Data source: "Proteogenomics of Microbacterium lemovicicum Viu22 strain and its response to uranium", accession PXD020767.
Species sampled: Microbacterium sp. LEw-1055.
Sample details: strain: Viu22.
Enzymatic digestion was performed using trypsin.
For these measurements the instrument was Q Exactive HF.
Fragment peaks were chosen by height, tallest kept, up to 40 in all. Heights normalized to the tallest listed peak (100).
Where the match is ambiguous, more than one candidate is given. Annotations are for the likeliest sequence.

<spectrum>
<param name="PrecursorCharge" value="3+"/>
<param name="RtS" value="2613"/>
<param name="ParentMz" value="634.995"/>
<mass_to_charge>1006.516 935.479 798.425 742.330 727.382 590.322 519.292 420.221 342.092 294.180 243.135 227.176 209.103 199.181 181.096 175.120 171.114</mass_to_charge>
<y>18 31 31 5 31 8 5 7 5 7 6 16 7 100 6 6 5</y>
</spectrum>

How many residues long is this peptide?
It has 18 residues.

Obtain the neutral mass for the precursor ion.
Neutral mass = 3 × (m/z − 1.00728) = 1901.963 Da.

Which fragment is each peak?
int(AV) at 171.11; y1 at 175.12; a2 at 199.18; int(AH) at 209.10; b2 at 227.18; int(IE) at 243.14; y4 at 420.22; y5 at 519.29; y6 at 590.32; y7 at 727.38; y8 at 798.43; y9 at 935.48; y10 at 1006.52

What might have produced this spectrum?
LIEDDPTLAHAHAVSASR
Chance of being right: 99%
Runners-up: n/a

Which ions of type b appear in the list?
b2.